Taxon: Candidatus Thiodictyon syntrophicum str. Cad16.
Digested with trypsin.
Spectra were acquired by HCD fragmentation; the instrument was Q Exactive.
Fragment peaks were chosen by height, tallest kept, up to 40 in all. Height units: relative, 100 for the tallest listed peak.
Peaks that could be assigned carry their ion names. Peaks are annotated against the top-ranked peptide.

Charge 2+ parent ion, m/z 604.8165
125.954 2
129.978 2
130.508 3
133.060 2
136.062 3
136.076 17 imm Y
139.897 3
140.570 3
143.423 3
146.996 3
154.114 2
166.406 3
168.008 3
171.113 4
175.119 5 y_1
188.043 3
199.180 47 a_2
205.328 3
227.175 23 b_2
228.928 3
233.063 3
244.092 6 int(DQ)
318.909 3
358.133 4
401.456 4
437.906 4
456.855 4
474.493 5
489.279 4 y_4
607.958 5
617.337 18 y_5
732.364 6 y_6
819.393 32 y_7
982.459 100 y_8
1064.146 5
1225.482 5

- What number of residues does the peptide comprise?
  10 residues long.

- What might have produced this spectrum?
  1. IIYSDQSVQR | 99%

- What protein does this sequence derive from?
  ATPase AAA-type core domain-containing protein (THSYN_23340, A0A2K8UDD1), residues 161 to 170.

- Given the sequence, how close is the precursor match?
  The deviation from the calculated m/z of 604.8171 is -1.0 ppm.

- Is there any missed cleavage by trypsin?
  Zero.